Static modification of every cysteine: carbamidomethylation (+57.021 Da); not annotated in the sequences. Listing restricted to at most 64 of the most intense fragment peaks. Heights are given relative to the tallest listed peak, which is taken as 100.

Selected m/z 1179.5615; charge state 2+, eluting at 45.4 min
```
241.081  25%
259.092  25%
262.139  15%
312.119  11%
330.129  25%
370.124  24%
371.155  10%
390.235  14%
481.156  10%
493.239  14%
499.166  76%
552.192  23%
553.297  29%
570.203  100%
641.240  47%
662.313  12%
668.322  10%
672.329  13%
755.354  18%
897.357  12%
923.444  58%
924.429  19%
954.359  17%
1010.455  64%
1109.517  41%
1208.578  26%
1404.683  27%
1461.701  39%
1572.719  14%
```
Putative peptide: [Gln->pyro-Glu]-QEEEAAQQGPVVVSPASDYKDK
Confidence in the match: 0.99
Alternatives: none in contention
Modified residues: cyclisation to pyroglutamate on the N-terminus
Chemical formula: C101H156N26O39
Error: +2.6 ppm
Source protein: Sperm-associated antigen 7 (SPAG7, O75391)
Residues: 145-166
Protein's organism: Homo sapiens
Precursor neutral mass: 2357.108 Da
Stretches of unproven order: Q1-E2, G9-S14, P15-A16, D21-K22
Peak labels:
```
241.081  25% [b2]
259.092  25% [int EE]
262.139  15% [y2]
312.119  11% [int EEA-18]
330.129  25% [int EEA]
370.124  24% [b3]
371.155  10% [int PASD]
390.235  14% [y3]
481.156  10% [b4-18]
493.239  14% [unknown]
499.166  76% [b4]
552.192  23% [b5-18]
553.297  29% [y4]
570.203  100% [b5]
641.240  47% [b6]
662.313  12% [int PASDYK]
668.322  10% [y5]
672.329  13% [unknown]
755.354  18% [y6]
897.357  12% [b8]
923.444  58% [y8]
924.429  19% [unknown]
954.359  17% [unknown]
1010.455  64% [unknown]
1109.517  41% [unknown]
1208.578  26% [unknown]
1404.683  27% [unknown]
1461.701  39% [unknown]
1572.719  14% [unknown]
```

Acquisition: The origin of the sample is Homo sapiens. Protein cleavage by trypsin. The spectra were recorded with HCD fragmentation.